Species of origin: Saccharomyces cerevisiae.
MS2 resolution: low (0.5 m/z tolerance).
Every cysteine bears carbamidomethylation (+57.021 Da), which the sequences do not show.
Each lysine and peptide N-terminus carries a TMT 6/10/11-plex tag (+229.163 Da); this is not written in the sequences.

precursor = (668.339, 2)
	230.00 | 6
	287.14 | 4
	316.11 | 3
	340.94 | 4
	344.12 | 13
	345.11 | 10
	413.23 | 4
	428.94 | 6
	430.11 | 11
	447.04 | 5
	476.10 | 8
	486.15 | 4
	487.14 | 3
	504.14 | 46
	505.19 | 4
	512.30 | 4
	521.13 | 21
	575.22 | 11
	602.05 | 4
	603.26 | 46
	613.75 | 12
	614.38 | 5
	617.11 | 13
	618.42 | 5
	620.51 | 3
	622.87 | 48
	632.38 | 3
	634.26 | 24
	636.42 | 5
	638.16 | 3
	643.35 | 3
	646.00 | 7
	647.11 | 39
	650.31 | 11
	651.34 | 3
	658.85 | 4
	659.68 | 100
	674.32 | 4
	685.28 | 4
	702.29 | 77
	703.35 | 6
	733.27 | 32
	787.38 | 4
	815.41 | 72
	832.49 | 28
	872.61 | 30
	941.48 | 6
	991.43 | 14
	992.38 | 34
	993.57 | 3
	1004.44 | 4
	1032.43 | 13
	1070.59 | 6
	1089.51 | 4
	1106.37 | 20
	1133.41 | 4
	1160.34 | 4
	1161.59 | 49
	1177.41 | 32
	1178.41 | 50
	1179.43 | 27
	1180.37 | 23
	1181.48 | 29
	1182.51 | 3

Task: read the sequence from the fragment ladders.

For precursor m/z 668.339 and charge 2+: neutral mass 1334.663 Da.

From the C-terminus, the y series, with water plus one proton (19.018) as its origin:
y 521.13: +502.11 = an open gap
y 634.26: +113.13 = L/I
y 733.27: +99.01 = V
y 832.49: +99.22 = V
y 992.38: +159.89 = C(+57.02)
Last y ion to MH+: 343.29 = N with the terminal +229.16

b series (read from the N-terminus; start 1.007, a proton):
b1 344.12: +343.11 = N with the terminal +229.16
b2 504.14: +160.02 = C(+57.02)
b3 603.26: +99.12 = V
b4 702.29: +99.03 = V
b5 815.41: +113.12 = L/I
b7 1032.43: +217.02 = a gap that may be C(+57.02) + G (this step gives no order)
b8 1161.59: +129.16 = E
(MH+ - H2O) less the final b ion: 156.07 = R

So far the sequence reads NCVVL[gap 217.02]ER, with masses in place of the unread parts. Mass does not tell L from I, so L stands for either.

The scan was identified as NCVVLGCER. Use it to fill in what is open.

217.02: GC[Carbamidomethyl], 217.052 by calculation
Whole peptide: calculated 1334.664 Da, measured 1334.663.

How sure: very high
Assigned peaks:
659.68: prec-H2O++
702.29: b4
815.41: b5
1161.59: b8
504.14: b2
603.26: b3
992.38: y8
733.27: y6
832.49: y7
634.26: y5
521.13: y4
344.12: b1
1032.43: b7
617.11: y5-NH3
575.22: a3
476.10: a2
703.35: b4 iso1
447.04: y3-NH3
1004.44: a7
486.15: b2-H2O
505.19: b2 iso1
685.28: b4-NH3
674.32: a4
787.38: a5
287.14: y2-NH3
993.57: y8 iso1
316.11: a1